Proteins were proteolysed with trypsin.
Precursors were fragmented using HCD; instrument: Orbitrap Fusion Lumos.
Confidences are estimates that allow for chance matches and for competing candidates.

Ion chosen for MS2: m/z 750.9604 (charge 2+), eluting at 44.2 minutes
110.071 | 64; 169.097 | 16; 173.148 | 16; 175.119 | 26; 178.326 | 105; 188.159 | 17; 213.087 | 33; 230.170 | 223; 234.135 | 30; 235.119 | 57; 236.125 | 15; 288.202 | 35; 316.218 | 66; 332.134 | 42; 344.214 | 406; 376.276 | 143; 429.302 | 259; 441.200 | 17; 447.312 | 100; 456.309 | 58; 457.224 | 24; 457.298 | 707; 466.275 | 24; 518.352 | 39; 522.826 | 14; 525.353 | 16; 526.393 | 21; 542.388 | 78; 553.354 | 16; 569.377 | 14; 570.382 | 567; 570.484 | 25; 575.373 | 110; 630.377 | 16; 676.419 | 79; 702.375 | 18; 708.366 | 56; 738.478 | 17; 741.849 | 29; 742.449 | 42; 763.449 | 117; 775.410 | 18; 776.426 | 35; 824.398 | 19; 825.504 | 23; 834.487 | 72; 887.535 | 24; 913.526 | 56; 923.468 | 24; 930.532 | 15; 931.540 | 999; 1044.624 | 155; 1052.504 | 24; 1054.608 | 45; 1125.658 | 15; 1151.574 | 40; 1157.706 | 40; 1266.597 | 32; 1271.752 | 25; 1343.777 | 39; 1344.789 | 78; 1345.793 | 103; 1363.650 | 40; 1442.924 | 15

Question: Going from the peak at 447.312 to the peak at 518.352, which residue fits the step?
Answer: The gap comes to 71.040. The residue that fits is alanine (A), residue mass 71.037.

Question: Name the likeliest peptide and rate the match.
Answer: (tmt)-NIIPASTGAAK(tmt)
Reliability: confident, 99%
Close rivals: nothing close

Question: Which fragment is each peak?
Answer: internal PA (169.097) | intact tag (230.170) | a1 (316.218) | b1 (344.214) | y1 (376.276) | a2 (429.302) | y2 (447.312) | b2 (457.298) | y8²⁺ (466.275) | y3 (518.352) | a3 (542.388) | b3-NH3 (553.354) | b3 (570.382) | y4 (575.373) | y5 (676.419) | b5 (738.478) | parent-NH3²⁺ (742.449) | y6 (763.449) | b6 (825.504) | y7 (834.487) | y8-H2O (913.526) | y8 (931.540) | y9 (1044.624) | b9 (1054.608) | b10 (1125.658) | y10 (1157.706)

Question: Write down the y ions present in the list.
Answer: y1, y2, y3, y4, y5, y6, y7, y8, y9 and y10.